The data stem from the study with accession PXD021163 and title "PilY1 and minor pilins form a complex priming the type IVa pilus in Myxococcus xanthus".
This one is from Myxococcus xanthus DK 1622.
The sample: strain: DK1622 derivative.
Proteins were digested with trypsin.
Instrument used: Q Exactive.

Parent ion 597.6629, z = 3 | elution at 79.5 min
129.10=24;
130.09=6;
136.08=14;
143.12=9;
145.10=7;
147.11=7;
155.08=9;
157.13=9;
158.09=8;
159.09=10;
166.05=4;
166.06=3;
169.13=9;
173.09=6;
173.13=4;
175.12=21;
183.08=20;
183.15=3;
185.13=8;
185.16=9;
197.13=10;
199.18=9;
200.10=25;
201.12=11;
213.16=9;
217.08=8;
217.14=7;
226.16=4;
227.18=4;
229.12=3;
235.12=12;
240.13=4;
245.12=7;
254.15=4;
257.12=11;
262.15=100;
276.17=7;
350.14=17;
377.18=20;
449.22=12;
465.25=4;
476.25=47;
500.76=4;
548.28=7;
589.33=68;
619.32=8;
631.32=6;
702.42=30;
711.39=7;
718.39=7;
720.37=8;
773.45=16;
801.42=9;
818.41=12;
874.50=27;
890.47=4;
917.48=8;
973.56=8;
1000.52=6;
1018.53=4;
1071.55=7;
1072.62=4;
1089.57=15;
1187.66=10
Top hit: AQGLPHDVVTAILVDSR (very strong, 99%)
Modified residues: none
Molecular formula: C78H131N23O25
Monoisotopic mass: 1789.9686 Da
Precursor mass error: -1.0 ppm
Bonds covered: 13 of 16
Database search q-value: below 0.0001
Source protein: histidine kinase (MXAN_7206, Q1CWA4)
Species: Myxococcus xanthus
Stretches of unproven order: A1-Q2, P5-H6, D7-V8
Ion assignments:
- 262.15: y2
- 589.33: y5
- 476.25: y4
- 702.42: y6
- 874.50: y8
- 200.10: b2
- 175.12: y1
- 183.08: b2-NH3
- 377.18: y3
- 350.14: int PHD
- 773.45: y7
- 1089.57: b11
- 235.12: int PH
- 818.41: b8
- 449.22: int PHDV
- 257.12: b3
- 201.12: int VT
- 1187.66: y11
- 155.08: int TA-H2O
- 157.13: int AI-CO
- 213.16: int LV
- 185.16: int LV-CO
- 199.18: int IL-CO
- 158.09: y1-NH3
- 917.48: b9
- 973.56: y9
- 185.13: int AI
- 245.12: y2-NH3
- 711.39: y13^2+
- 548.28: int PHDVV
- 145.10: int TA-CO
- 1071.55: b11-H2O
- 1000.52: b10-H2O
- 173.09: int TA
- 500.76: b10-H2O^2+
- 227.18: int IL
- 1018.53: b10
- 173.13: int VT-CO